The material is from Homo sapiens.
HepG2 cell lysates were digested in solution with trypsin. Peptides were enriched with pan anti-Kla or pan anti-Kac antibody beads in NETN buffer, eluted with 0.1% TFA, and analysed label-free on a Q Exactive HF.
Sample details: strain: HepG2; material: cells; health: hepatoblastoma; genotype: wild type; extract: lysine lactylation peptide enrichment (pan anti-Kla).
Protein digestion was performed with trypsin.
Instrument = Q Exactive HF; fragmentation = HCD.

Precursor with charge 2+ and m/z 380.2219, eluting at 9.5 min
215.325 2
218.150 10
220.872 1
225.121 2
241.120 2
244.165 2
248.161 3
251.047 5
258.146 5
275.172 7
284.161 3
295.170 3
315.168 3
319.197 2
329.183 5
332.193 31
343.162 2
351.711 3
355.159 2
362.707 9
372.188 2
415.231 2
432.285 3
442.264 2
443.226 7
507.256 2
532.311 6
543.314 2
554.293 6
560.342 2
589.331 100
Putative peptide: GLGK(+72.02)GGAK, probability 75% or none of these, probability 25%
Precursor neutral mass: 758.429 Da
Interpreted peaks:
m/z 218.150: y2
m/z 258.146: y3-NH3
m/z 275.172: y3
m/z 295.170: y6++
m/z 315.168: y4-NH3
m/z 332.193: y4
m/z 351.711: y7++
m/z 372.188: internal GK(+72.02)GG
m/z 532.311: y5
m/z 589.331: y6